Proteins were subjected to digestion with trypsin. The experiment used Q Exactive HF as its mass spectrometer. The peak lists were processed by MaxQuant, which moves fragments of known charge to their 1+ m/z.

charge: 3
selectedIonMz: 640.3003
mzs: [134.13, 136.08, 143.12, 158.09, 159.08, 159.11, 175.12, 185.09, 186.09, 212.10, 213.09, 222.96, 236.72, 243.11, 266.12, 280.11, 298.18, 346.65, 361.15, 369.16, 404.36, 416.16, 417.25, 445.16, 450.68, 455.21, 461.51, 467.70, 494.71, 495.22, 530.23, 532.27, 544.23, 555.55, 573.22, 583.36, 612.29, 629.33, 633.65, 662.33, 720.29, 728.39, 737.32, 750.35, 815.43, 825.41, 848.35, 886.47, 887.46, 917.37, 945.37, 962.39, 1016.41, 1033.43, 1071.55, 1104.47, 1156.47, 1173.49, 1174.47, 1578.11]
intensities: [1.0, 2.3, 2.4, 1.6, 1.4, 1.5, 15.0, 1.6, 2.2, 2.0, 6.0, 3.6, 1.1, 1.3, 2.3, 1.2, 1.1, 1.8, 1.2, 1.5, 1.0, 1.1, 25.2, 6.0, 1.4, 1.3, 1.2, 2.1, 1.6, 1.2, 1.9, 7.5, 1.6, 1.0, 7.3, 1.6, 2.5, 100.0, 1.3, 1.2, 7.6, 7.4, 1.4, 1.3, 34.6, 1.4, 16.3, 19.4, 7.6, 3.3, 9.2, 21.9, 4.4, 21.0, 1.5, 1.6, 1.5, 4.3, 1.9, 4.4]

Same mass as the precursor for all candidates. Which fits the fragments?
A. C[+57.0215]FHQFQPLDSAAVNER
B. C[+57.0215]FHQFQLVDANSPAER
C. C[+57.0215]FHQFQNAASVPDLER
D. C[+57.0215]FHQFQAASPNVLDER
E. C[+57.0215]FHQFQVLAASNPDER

C, that is, C[+57.0215]FHQFQNAASVPDLER. Number of matched b and y ions: 6 for A, 6 for B, 15 for C, 7 for D and 6 for E.

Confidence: 99%
Ion assignments: 629.33 y5, 815.43 y7, 417.25 y3, 962.39 b7, 1033.43 b8, 886.47 y8, 848.35 b6, 175.12 y1, 945.37 b7-NH3, 720.29 b5, 532.27 y4, 728.39 y6, 573.22 b4, 445.16 b3, 213.09 int(PD), 1016.41 b8-NH3, 1173.49 b10-H2O, 612.29 y5-NH3, 266.12 int(HQ), 186.09 int(NA), 1174.47 b10-NH3, 185.09 int(PD-CO), 1104.47 b9, 544.23 b9-NH3^2, 158.09 y1-NH3, 1071.55 y10, 159.08 int(AS), 243.11 int(QN), 455.21 int(PDLE), 280.11 a2, 416.16 b6-NH3^2